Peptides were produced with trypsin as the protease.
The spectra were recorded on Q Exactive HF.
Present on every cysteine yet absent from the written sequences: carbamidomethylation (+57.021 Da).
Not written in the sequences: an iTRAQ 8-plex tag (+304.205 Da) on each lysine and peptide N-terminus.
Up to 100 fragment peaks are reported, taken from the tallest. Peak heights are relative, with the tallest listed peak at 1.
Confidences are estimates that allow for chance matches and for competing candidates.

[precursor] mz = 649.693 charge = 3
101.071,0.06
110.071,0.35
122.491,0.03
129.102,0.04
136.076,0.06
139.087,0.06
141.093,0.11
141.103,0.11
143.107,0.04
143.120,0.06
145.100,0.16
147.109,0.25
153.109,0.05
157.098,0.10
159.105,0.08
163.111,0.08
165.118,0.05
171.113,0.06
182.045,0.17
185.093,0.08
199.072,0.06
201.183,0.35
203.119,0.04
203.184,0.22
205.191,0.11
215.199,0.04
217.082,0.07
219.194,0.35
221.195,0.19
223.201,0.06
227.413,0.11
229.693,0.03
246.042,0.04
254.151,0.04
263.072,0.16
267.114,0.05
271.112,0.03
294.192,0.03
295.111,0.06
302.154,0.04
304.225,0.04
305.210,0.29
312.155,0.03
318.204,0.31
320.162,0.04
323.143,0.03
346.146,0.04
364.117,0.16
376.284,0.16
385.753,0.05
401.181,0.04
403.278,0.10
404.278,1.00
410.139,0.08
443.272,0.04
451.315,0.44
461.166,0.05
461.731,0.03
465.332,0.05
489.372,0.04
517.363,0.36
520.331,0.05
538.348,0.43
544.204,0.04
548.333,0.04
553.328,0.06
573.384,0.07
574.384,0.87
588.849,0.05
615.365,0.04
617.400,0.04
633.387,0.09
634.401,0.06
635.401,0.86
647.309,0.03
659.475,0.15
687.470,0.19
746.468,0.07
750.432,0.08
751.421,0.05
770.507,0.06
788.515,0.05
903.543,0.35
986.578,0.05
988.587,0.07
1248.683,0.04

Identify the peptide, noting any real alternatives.
VLGITDM(+15.99)FDPSK
Reliability: very high, 99%

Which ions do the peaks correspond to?
* 404.278 = b_1
* 574.384 = b_3
* 635.401 = y_3
* 451.315 = y_1
* 538.348 = y_2
* 517.363 = b_2
* 903.543 = b_6
* 318.204 = y_3 2+
* 305.210 = tag ion
* 687.470 = b_4
* 376.284 = a_1
* 364.117 = int(TDM(+15.99))
* 659.475 = a_4
* 157.098 = int(PS-CO)
* 750.432 = y_4
* 410.139 = int(DM(+15.99)F)
* 185.093 = int(PS)
* 217.082 = int(TD)
* 171.113 = int(LG)
* 295.111 = int(M(+15.99)F)
* 199.072 = int(TD-H2O)
* 770.507 = b_5-H2O
* 986.578 = b_7-CH4SO
* 267.114 = int(M(+15.99)F-CO)
* 788.515 = b_5
* 489.372 = a_2

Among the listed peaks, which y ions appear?
y1, y2, y3 and y4.

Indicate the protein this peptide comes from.
Glia-derived nexin (SERPINE2, A0A452EUU7), residues 310 to 321.